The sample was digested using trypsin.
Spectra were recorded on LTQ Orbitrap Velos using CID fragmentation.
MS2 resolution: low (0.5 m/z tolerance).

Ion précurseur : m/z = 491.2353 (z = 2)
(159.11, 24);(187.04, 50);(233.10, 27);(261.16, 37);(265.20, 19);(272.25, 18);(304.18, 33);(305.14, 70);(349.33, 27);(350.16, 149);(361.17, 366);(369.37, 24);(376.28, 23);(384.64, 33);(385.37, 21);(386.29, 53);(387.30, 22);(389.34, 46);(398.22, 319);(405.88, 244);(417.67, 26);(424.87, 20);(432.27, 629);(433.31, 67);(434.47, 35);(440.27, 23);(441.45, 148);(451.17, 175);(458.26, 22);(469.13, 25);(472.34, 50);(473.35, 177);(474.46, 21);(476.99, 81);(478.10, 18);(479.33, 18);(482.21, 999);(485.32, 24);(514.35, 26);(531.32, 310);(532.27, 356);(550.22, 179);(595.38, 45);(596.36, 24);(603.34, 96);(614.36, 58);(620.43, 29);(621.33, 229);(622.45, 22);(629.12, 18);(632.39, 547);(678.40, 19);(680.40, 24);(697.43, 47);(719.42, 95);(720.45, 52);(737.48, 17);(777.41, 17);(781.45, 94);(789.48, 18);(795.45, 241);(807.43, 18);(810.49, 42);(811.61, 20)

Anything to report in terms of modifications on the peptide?
No, none to report.

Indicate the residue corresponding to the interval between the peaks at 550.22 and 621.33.
Spacing 71.11 -> alanine (A), residue mass 71.04.

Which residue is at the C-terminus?
R = arginine.

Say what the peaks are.
y2 +ER 304.18, y3 +G 361.17, y4 +A 432.27, y5 +V 531.32, y6 +T 632.39, y7 +Y 795.45, y7^2+ 398.22, b2 +DA 187.04, b3 +Y 350.16, b4 +T 451.17, b5 +V 550.22, b6 +A 621.33, y5-NH3 514.35, y6-H2O 614.36, y7-H2O 777.41, b5-H2O 532.27, b6-H2O 603.34, a2 159.11, p-H2O^2+ 482.21, b6 isotope 622.45

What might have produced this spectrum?
DAYTVAGER
Probability correct: 0.99

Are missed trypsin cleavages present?
Zero.